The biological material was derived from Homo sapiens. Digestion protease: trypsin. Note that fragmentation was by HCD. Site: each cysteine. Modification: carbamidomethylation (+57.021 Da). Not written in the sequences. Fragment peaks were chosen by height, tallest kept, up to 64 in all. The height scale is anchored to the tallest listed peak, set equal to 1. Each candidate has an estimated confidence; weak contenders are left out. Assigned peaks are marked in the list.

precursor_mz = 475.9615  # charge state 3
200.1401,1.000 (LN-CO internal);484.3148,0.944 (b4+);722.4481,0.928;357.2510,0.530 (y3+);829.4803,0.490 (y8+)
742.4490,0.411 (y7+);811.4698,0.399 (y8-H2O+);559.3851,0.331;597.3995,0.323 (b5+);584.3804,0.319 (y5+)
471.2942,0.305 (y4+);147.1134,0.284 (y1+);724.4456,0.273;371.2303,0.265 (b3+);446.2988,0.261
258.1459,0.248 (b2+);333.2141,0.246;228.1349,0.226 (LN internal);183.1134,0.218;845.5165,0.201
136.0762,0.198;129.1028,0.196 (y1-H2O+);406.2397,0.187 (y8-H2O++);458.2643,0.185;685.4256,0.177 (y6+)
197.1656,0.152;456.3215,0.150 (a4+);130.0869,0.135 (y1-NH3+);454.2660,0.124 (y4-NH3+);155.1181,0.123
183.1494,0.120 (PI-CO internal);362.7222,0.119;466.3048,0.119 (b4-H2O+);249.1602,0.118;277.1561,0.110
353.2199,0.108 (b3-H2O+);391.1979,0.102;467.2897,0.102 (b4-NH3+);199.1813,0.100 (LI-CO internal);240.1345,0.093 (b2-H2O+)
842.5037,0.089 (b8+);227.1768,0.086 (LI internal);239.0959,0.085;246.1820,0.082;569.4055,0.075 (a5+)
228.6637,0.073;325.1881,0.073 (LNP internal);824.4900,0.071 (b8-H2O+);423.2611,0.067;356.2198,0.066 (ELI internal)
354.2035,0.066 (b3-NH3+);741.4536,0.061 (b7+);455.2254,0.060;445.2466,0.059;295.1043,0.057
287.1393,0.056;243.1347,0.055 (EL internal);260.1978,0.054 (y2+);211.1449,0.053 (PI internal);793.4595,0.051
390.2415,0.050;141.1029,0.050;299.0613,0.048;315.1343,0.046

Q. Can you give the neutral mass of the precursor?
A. It comes to 1424.863 Da, via (m/z − 1.00728) × 3.

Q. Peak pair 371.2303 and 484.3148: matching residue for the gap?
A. Gap: 113.0845 | Match: leucine or isoleucine (L/I) | Residue mass: 113.0841

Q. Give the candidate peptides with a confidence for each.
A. KELILSGTLNPIK
Estimated probability: 0.99

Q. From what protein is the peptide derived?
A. Protein prenyltransferase alpha subunit repeat-containing protein 1 (PTAR1, Q7Z6K3), residues 109 to 121.